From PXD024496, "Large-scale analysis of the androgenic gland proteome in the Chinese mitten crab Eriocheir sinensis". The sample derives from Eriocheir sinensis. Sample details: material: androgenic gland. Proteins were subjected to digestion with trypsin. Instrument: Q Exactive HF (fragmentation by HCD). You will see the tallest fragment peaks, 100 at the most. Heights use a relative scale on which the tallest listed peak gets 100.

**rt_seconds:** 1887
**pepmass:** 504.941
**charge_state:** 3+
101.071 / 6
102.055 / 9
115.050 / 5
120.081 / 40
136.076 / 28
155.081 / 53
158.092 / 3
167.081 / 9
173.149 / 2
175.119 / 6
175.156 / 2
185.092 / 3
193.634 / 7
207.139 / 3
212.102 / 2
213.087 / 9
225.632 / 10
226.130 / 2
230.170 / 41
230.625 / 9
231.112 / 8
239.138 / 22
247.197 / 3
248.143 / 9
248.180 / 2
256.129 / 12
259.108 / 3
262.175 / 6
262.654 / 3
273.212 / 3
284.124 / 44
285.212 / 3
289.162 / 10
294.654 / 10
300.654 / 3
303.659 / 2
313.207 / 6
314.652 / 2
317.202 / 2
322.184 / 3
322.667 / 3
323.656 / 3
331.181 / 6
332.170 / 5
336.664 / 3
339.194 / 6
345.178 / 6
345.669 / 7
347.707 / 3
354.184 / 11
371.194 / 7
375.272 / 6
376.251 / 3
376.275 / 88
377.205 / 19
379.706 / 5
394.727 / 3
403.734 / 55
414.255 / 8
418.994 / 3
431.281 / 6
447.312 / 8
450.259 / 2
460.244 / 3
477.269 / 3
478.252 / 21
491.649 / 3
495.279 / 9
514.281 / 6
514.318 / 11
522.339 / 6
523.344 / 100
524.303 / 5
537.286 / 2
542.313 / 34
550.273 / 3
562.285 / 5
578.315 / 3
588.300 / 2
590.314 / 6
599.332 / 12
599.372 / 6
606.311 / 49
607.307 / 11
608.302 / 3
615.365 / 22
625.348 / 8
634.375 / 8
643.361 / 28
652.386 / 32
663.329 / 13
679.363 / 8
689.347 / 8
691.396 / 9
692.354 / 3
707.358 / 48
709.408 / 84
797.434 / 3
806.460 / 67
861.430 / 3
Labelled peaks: 376.275 (y1 +K(+229.16)), 523.344 (y2 +F), 262.175 (y2++), 652.386 (y3 +E), 709.408 (y4 +G), 806.460 (y5 +P), 403.734 (y5++), 377.205 (b1 +(+229.16)-M(+15.99)), 478.252 (b2 +T), 606.311 (b3 +Q), 707.358 (b4 +T), 861.430 (b6 +PG), 634.375 (y3-H2O), 691.396 (y4-H2O), 394.727 (y5-H2O++), 414.255 (b2-CH4SO), 460.244 (b2-H2O), 542.313 (b3-CH4SO), 588.300 (b3-H2O), 643.361 (b4-CH4SO), 689.347 (b4-H2O), 797.434 (b6-CH4SO), 450.259 (a2), 578.315 (a3), 679.363 (a4), 155.081 (PG internal), 256.129 (TPG internal), 284.124 (PGE internal), 101.071 (Q immonium), 102.055 (E immonium), 120.081 (F immonium), 230.170 (cleaved tag)
Plausible peptides:
#1 (+229.16)-M(+15.99)TQTPGEFK(+229.16) (prob. 0.99)
Modified residues: a TMT 6/10/11-plex tag on the N-terminus, oxidation on M1 and a TMT 6/10/11-plex tag on K9
Chemical formula: C61[13C]8H111N13[15N]2O20S
Monoisotopic mass: 1511.8060 Da
Explained intensity: 68%
Protein match: Hemocyanin subunit 1 (A0A8K1X2Y2)
Protein positions: 160-168
Precursor neutral mass: 1511.801 Da
Residues whose order the peaks leave open: none